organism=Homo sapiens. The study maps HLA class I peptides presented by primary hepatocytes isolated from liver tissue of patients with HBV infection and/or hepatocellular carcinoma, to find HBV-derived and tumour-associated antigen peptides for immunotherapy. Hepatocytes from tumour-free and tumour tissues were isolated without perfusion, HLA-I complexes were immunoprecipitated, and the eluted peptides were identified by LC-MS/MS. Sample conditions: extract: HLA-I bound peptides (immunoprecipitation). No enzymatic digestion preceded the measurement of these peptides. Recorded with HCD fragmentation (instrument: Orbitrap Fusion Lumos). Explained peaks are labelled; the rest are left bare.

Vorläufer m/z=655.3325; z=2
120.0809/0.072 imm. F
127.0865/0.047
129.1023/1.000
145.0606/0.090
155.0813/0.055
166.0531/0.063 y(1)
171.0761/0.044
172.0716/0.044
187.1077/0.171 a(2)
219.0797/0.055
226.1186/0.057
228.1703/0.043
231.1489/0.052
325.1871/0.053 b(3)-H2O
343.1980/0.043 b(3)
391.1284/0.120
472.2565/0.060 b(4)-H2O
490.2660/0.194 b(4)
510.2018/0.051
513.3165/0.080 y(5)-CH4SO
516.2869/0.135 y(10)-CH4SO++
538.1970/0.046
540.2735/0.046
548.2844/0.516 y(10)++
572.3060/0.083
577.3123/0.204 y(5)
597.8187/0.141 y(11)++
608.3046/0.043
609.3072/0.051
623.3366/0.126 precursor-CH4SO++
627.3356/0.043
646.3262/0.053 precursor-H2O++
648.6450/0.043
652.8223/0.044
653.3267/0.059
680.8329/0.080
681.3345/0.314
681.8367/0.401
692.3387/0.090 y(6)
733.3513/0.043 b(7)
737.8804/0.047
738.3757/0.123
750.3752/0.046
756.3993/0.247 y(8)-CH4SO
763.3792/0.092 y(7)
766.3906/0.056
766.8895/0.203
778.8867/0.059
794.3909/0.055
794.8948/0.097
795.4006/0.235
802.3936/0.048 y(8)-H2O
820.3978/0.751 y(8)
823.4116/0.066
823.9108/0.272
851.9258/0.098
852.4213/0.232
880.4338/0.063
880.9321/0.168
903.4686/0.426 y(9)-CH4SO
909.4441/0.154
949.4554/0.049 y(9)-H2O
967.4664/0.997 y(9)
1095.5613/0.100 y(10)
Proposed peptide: DVKFGADARALM[+15.9949] (confidence 0.99)
PTMs: oxidation on M12
Precursor error: +0.6 ppm
Share of listed intensity explained: 49%
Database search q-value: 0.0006
Protein: 60 kDa heat shock protein, mitochondrial (HSPD1, P10809)
Position in protein: 29-40
Organism: Homo sapiens
Measured neutral mass: 1308.650 Da
Residues whose order the peaks leave open: A8-L11